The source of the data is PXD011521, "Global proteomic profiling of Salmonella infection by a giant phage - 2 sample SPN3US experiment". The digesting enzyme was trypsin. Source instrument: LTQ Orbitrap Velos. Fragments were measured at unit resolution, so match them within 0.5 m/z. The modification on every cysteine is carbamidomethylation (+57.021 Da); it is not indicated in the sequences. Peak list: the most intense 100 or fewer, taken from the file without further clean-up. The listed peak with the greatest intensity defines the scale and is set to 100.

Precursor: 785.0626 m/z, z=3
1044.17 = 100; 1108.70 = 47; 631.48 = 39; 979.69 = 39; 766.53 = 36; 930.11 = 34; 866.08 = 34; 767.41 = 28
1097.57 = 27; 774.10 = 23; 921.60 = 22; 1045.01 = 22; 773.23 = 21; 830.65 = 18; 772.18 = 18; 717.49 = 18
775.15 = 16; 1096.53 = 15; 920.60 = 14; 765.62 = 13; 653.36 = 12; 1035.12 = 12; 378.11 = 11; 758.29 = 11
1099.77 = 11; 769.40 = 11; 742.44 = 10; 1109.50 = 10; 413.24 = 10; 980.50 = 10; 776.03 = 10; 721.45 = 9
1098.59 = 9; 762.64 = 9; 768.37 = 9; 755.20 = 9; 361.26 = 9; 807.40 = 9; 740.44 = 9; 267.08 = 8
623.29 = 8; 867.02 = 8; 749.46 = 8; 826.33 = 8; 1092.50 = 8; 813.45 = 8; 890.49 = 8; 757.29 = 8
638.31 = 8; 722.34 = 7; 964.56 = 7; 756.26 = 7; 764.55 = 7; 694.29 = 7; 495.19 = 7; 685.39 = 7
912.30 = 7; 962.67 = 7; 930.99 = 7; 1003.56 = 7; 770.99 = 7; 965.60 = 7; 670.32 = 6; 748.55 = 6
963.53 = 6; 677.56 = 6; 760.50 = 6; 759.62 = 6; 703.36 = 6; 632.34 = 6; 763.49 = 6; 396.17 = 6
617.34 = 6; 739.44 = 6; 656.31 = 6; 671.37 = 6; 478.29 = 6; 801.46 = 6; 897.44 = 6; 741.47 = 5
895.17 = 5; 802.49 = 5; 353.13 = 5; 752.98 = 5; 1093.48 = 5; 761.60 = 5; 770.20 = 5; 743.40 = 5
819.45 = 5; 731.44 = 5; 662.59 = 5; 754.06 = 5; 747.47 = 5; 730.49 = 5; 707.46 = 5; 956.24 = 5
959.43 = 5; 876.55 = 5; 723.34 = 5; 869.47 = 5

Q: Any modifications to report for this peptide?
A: Modifications to report: none.

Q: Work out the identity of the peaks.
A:
ion	m/z
y3	478.29
y5	721.45
y5^2	361.26
y11^2	631.48
y13^2	717.49
y14^2	774.10
y15^2	830.65
y16^2	866.08
y17^2	930.11
y18^2	979.69
y19^2	1044.17
y20^2	1108.70
b2	267.08
b3	396.17
b4	495.19
b5	623.29
b6	694.29
b7	807.40
b8	920.60
b10	1092.50
y5-18	703.36
b3-18	378.11
b10 isotope	1093.48

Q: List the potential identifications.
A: HEEVQALLGDAGIIADQDRFR
Probability correct: 99%

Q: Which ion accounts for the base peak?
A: The ion at m/z 1044.17 is y19^2, corresponding to the last 19 residues (EVQALLGDAGIIADQDRFR), charge 2+.

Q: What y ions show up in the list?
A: y3, y5, y11, y13, y14, y15, y16, y17, y18, y19 and y20.

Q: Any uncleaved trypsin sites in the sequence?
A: Cleavage did not occur after R19; the total is 1.

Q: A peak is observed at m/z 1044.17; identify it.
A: m/z 1044.17: y19^2, the last 19 residues (EVQALLGDAGIIADQDRFR), charge 2+.